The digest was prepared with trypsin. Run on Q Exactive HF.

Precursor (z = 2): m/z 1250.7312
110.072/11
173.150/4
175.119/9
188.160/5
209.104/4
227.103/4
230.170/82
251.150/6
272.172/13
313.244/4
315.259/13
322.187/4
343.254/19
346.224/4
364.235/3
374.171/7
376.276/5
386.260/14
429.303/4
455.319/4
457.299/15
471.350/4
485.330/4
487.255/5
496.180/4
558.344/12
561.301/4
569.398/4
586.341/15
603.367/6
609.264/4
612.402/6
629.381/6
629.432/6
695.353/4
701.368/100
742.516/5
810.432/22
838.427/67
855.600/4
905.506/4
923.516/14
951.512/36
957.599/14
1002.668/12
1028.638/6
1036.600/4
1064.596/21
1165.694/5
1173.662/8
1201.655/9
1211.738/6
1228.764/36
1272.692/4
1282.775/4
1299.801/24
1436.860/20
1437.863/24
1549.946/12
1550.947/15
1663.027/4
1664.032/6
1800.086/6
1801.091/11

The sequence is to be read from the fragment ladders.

The precursor at m/z 1250.7312 with charge 2+ has a neutral mass of 2499.448 Da.

y series, C-terminal end first, starting from the mass of water plus a proton (19.018):
y1 175.119: +156.101 = R
y2 272.172: +97.053 = P
y3 629.432: +357.260 = K(+229.16)
y4 742.516: +113.084 = L/I
y5 855.600: +113.084 = L/I
y6 1002.668: +147.068 = F
y8 1228.764: +226.096 = a gap that may be E + P (this step gives no order)
y9 1299.801: +71.037 = A
y10 1436.860: +137.059 = H
y11 1549.946: +113.086 = L/I
y12 1663.027: +113.081 = L/I
y13 1800.086: +137.059 = H
Step from the last y ion to MH+: 700.37 = an unresolved gap

b ladder as read from the N-terminus, with a proton (1.007) as the base:
b1 343.254: +342.247 = L/I with the terminal +229.16
b2 457.299: +114.045 = N
b3 586.341: +129.042 = E
b4 701.368: +115.027 = D
b5 838.427: +137.059 = H
b6 951.512: +113.085 = L/I
b7 1064.596: +113.084 = L/I
b8 1201.655: +137.059 = H
b9 1272.692: +71.037 = A

These singly charged ions give only part of the sequence: [+229.1629]-LNEDHLLHA[226.096 Da]FLLK[+229.1629]PR. Mass does not tell L from I, so L stands for either.

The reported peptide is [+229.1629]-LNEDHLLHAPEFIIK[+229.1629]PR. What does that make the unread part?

226.096 = PE (calculated 226.095)
Peptide mass: 2499.437 Da (calculated).

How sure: 0.99
Ions assigned: 110.072 [Imm-H]; 175.119 [y1]; 209.104 [int HA]; 227.103 [int PE]; 230.170 [whole tag]; 251.150 [int HL]; 272.172 [y2]; 315.259 [a1]; 322.187 [int LHA]; 343.254 [b1]; 364.235 [int HLL]; 374.171 [int PEF]; 429.303 [a2]; 455.319 [int K[+229.1629]P]; 457.299 [b2]; 471.350 [int IK[+229.1629]]; 487.255 [int PEFI]; 496.180 [int NEDH]; 558.344 [a3]; 586.341 [b3]; 612.402 [y3-NH3]; 629.432 [y3]; 701.368 [b4]; 742.516 [y4]; 810.432 [a5]; 838.427 [b5]; 855.600 [y5]; 923.516 [a6]; 951.512 [b6]; 957.599 [int PEFIIK[+229.1629]]; 1002.668 [y6]; 1036.600 [a7]; 1064.596 [b7]; 1173.662 [a8]; 1201.655 [b8]; 1211.738 [y8-NH3]; 1228.764 [y8]; 1272.692 [b9]; 1282.775 [y9-NH3]; 1299.801 [y9]; 1436.860 [y10]; 1437.863 [y10+i]; 1549.946 [y11]; 1550.947 [y11+i]; 1663.027 [y12]; 1664.032 [y12+i]; 1800.086 [y13]; 1801.091 [y13+i]